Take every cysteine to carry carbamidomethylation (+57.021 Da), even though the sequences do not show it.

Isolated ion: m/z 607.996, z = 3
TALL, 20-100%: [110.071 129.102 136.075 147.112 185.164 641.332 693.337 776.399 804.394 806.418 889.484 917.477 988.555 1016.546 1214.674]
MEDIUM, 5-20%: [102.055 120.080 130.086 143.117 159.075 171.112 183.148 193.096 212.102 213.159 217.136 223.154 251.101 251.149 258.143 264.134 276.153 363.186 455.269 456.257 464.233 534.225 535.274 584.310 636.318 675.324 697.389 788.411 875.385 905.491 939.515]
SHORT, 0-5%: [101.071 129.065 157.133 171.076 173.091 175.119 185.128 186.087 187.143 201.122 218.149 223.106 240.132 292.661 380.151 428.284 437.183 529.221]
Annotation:
ion	m/z
y1 +K	147.11
y2 +E	276.15
y3 +S	363.19
y4 +T	464.23
y5 +A	535.27
y6 +T	636.32
y7 +G	693.34
y8 +I	806.42
y9 +V	905.49
b4	455.27
b5 +E	584.31
b5 2+	292.66
b6 +G	641.33
b7 +Y	804.39
b8 +I	917.48
b9 +V	1016.55
y1-H2O	129.10
y1-NH3	130.09
y2-H2O	258.14
y3-H2O 2+	173.09
y7-H2O	675.32
y8-H2O	788.41
a7	776.40
a8	889.48
a9	988.56
int IG-CO	143.12
int LA-CO	157.13
int GT	159.08
int IG	171.11
int LA	185.13
int IV-CO	185.16
int AN	186.09
int IV	213.16
imm E	102.06
imm Y	136.08
Putative peptide: RLANEGYIVIGTATSEK
Confidence: 0.50
Also possible: RLANEGYLVIGTATSEK (prob. 0.50)

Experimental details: Proteins were subjected to digestion with trypsin. The mass spectrometer used for acquisition was Q Exactive. Peaks come from MaxQuant's processed lists, in which most multiply charged fragments are given as 1+.